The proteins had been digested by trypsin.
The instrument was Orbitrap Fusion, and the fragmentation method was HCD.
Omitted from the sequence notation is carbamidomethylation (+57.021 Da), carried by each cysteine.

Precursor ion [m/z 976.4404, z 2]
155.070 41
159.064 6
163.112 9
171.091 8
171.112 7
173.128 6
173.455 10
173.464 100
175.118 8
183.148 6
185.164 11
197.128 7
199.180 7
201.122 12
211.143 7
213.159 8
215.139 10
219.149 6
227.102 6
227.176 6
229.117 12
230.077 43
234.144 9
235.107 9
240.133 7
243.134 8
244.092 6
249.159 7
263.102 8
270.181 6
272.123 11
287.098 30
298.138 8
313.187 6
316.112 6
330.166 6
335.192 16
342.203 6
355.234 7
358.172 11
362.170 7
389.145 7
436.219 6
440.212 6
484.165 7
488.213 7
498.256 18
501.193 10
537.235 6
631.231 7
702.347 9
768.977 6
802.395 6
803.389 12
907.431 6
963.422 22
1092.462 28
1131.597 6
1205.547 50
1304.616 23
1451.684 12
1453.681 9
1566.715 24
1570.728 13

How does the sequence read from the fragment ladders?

A precursor at m/z 976.4404 with charge 2+ means a neutral mass of 1950.866 Da.

Start at 19.018 (water plus a proton) and follow the y series from the C-terminus:
y2 234.144: +215.126 = a gap that may be K + S (this step gives no order)
y3 335.192: +101.048 = T
y4 498.256: +163.064 = Y
y6 702.347: +204.091 = a gap that may be F + G (this step gives no order)
y7 803.389: +101.042 = T
y8 963.422: +160.033 = C(+57.02)
y9 1092.462: +129.040 = E
y10 1205.547: +113.085 = L/I
y11 1304.616: +99.069 = V
y12 1451.684: +147.068 = F
y13 1566.715: +115.031 = D
Whole peptide (MH+) minus the last y ion: 385.16 = an open gap

b series (read from the N-terminus; start 1.007, a proton):
b2 230.077: +229.070 = a gap that may be D + N (this step gives no order)
b3 287.098: +57.021 = G
b5 501.193: +214.095 = a gap that may be D + V (this step gives no order)

From b 287.098, y 1566.715 and the neutral mass: 99.07 = V

These steps get as far as (229.070 Da)GVDFVLECT(204.091 Da)YT(215.126 Da), leaving the gaps open. L is written for L/I.

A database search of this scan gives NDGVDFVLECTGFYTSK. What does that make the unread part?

- ND: calculated 229.070, observed 229.070
- GF: calculated 204.090, observed 204.091
- SK: calculated 215.127, observed 215.126
Its calculated mass is 1950.867 Da, and the precursor gives 1950.866.

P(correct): 99%
Peak assignments: y2 234.144, y3 335.192, y4 498.256, y6 702.347, y7 803.389, y8 963.422, y9 1092.462, y10 1205.547, y11 1304.616, y12 1451.684, y13 1566.715, b2 230.077, b3 287.098, b5 501.193, b5-NH3 484.165, b6-NH3 631.231, int. DGV 272.123, int. VLE 342.203, int. VDF 362.170